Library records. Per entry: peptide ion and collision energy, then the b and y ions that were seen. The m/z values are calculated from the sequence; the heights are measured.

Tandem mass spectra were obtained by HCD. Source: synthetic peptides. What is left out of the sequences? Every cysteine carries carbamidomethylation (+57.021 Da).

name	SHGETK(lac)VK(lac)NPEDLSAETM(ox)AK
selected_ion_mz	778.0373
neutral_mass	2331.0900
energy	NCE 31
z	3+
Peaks
productMz=147.113 rel=56.5 ann=y1
productMz=218.150 rel=36.0 ann=y2
productMz=225.098 rel=51.8 ann=b2
productMz=298.141 rel=11.4 ann=y5++
productMz=365.185 rel=23.6 ann=y3
productMz=406.201 rel=6.4 ann=b7++
productMz=466.233 rel=52.9 ann=y4
productMz=506.259 rel=21.1 ann=b8++
productMz=563.280 rel=18.2 ann=b9++
productMz=595.276 rel=39.2 ann=y5
productMz=604.279 rel=33.6 ann=y11++
productMz=611.807 rel=22.0 ann=b10++
productMz=666.313 rel=61.4 ann=y6
productMz=712.326 rel=90.0 ann=b6
productMz=733.842 rel=37.2 ann=b12++
productMz=753.345 rel=20.5 ann=y7
productMz=761.359 rel=94.7 ann=y13++
productMz=811.394 rel=85.3 ann=b7
productMz=866.429 rel=69.9 ann=y8
productMz=981.456 rel=77.6 ann=y9
productMz=1011.511 rel=41.3 ann=b8
productMz=1054.507 rel=10.9 ann=y18++
productMz=1093.500 rel=16.1 ann=b19++
productMz=1110.498 rel=20.3 ann=y10
productMz=1125.553 rel=100.0 ann=b9
productMz=1207.551 rel=84.9 ann=y11
productMz=1321.594 rel=4.7 ann=y12

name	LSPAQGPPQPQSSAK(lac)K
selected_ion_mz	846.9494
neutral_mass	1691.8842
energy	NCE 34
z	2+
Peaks
productMz=201.123 rel=12.2 ann=b2
productMz=347.229 rel=17.9 ann=y2
productMz=570.306 rel=24.8 ann=y10++
productMz=592.330 rel=22.8 ann=y5
productMz=746.891 rel=28.9 ann=y14++
productMz=817.441 rel=100.0 ann=y7
productMz=1042.553 rel=36.1 ann=y9
productMz=1139.605 rel=85.7 ann=y10
productMz=1196.627 rel=63.0 ann=y11

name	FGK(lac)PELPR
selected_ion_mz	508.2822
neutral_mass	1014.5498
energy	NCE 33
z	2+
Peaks
productMz=175.119 rel=21.3 ann=y1
productMz=205.097 rel=3.5 ann=b2
productMz=272.172 rel=5.5 ann=y2
productMz=306.179 rel=5.9 ann=y5++
productMz=385.256 rel=8.9 ann=y3
productMz=405.213 rel=28.3 ann=b3
productMz=406.237 rel=3.1 ann=y6++
productMz=514.298 rel=4.7 ann=y4
productMz=611.351 rel=100.0 ann=y5
productMz=811.467 rel=4.8 ann=y6
productMz=868.489 rel=12.1 ann=y7

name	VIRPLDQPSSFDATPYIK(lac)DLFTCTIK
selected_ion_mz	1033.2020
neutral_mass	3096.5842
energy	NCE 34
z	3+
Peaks
productMz=147.113 rel=42.9 ann=y1
productMz=213.160 rel=5.0 ann=b2
productMz=260.197 rel=13.8 ann=y2
productMz=361.245 rel=11.8 ann=y3
productMz=369.261 rel=43.7 ann=b3
productMz=411.745 rel=7.3 ann=b7++
productMz=579.398 rel=12.3 ann=b5
productMz=678.351 rel=6.1 ann=b12++
productMz=694.425 rel=100.0 ann=b6
productMz=713.870 rel=9.2 ann=b13++
productMz=822.483 rel=97.9 ann=b7
productMz=894.452 rel=5.6 ann=b16++
productMz=1006.568 rel=18.6 ann=b9
productMz=1093.600 rel=16.0 ann=b10
productMz=1240.668 rel=10.3 ann=b11
productMz=1355.695 rel=49.2 ann=b12
productMz=1426.733 rel=16.5 ann=b13
productMz=1443.223 rel=10.2 ann=y24++
productMz=1527.780 rel=60.0 ann=b14

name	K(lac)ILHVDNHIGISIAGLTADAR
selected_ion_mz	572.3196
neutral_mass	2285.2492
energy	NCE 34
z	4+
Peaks
productMz=175.119 rel=55.5 ann=y1
productMz=246.156 rel=82.9 ann=y2
productMz=267.138 rel=8.8 ann=y5++
productMz=314.207 rel=12.7 ann=b2
productMz=361.183 rel=26.3 ann=y3
productMz=432.220 rel=36.0 ann=y4
productMz=515.277 rel=38.8 ann=b8++
productMz=533.268 rel=100.0 ann=y5
productMz=544.309 rel=4.1 ann=y11++
productMz=564.350 rel=17.1 ann=b4
productMz=600.330 rel=51.5 ann=b10++
productMz=646.352 rel=8.6 ann=y6
productMz=656.872 rel=30.7 ann=b11++
productMz=663.419 rel=6.2 ann=b5
productMz=700.388 rel=53.7 ann=b12++
productMz=703.373 rel=38.3 ann=y7
productMz=756.930 rel=5.6 ann=b13++
productMz=774.410 rel=13.0 ann=y8
productMz=778.446 rel=9.8 ann=b6
productMz=792.449 rel=6.6 ann=b14++
productMz=820.960 rel=21.3 ann=b15++
productMz=877.502 rel=4.7 ann=b16++
productMz=892.489 rel=13.5 ann=b7
productMz=1029.548 rel=12.6 ann=b8
productMz=1142.632 rel=4.5 ann=b9

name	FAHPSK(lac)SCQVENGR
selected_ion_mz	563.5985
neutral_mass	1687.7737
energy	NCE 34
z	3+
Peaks
productMz=175.119 rel=10.8 ann=y1
productMz=219.113 rel=2.2 ann=b2
productMz=232.140 rel=8.1 ann=y2
productMz=287.651 rel=1.2 ann=y5++
productMz=346.183 rel=32.8 ann=y3
productMz=356.172 rel=42.4 ann=b3
productMz=370.690 rel=9.3 ann=b6++
productMz=414.206 rel=15.5 ann=b7++
productMz=453.224 rel=1.5 ann=b4
productMz=475.226 rel=100.0 ann=y4
productMz=540.257 rel=6.0 ann=b5
productMz=574.294 rel=77.9 ann=y5
productMz=702.353 rel=36.5 ann=y6
productMz=740.373 rel=22.8 ann=b6
productMz=757.838 rel=1.5 ann=b13++
productMz=827.405 rel=26.8 ann=b7

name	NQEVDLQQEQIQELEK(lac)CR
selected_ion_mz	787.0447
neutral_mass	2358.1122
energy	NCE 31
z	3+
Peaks
productMz=175.119 rel=100.0 ann=y1
productMz=243.109 rel=13.5 ann=b2
productMz=372.151 rel=28.5 ann=b3
productMz=471.220 rel=6.8 ann=b4
productMz=586.247 rel=4.3 ann=b5
productMz=699.331 rel=8.6 ann=b6
productMz=1212.549 rel=3.9 ann=b10